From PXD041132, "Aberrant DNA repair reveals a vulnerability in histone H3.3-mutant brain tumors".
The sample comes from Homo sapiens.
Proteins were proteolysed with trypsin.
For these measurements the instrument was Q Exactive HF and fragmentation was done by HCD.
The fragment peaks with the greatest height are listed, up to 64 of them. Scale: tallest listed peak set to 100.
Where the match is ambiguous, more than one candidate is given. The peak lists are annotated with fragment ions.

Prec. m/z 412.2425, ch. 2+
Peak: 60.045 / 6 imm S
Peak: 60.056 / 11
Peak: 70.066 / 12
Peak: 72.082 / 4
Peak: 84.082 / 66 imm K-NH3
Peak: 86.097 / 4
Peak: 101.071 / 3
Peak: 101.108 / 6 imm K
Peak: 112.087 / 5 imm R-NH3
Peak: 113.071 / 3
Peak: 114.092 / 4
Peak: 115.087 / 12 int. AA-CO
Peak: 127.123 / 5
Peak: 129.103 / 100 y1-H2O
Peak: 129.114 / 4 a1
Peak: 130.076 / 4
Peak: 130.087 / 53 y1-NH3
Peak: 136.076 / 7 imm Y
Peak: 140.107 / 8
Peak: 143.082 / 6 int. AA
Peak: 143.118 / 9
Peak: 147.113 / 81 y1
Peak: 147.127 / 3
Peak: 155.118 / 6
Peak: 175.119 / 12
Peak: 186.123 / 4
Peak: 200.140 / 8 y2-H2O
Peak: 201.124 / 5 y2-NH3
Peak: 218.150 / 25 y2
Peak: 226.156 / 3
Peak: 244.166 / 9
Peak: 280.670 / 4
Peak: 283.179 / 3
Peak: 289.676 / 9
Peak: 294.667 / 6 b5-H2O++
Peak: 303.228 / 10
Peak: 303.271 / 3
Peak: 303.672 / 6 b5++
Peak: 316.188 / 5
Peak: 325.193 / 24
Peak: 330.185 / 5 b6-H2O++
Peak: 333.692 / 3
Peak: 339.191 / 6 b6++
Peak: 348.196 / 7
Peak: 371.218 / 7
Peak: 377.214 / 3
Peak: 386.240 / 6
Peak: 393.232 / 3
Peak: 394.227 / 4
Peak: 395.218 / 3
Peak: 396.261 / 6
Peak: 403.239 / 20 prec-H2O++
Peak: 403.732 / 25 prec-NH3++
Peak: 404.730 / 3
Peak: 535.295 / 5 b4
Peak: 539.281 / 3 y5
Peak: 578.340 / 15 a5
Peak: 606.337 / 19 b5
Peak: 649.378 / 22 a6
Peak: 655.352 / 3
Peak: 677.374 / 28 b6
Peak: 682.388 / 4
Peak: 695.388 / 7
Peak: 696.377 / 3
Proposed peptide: RKYSAAK
Reliability: leaning